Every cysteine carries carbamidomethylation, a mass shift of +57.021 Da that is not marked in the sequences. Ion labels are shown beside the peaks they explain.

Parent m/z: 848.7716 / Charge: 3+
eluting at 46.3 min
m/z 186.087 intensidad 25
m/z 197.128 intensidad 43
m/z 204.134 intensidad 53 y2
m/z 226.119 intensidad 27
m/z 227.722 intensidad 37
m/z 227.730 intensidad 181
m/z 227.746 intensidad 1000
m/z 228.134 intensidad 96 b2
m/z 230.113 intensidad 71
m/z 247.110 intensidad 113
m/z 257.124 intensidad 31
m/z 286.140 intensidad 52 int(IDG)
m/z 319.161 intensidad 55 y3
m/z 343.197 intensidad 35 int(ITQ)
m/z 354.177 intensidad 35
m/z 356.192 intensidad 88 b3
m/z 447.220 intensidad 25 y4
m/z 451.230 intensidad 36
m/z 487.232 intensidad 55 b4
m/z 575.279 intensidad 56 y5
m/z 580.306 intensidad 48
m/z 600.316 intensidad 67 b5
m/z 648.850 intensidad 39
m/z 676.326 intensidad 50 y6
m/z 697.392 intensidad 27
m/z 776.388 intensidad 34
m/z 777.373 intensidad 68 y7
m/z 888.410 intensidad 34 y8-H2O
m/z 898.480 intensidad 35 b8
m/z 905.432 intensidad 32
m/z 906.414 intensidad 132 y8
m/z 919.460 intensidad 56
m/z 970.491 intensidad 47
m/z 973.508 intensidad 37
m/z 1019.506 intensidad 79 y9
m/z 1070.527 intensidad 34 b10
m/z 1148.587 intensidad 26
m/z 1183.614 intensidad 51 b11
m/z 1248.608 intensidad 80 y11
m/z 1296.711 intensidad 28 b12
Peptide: VQQMIGQIDGLITQLETTQQN[Deamidated]GK [secure, 99%]
Error: +1.1 ppm | Backbone bonds with an ion: 16 of 22 | Measured neutral mass: 2543.293 Da | Order taken from the database: V1-Q2, G6-I8, D9-G10, T13-Q14, G22-K23

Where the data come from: The protein sample was treated with trypsin for digestion. Fragmented using HCD.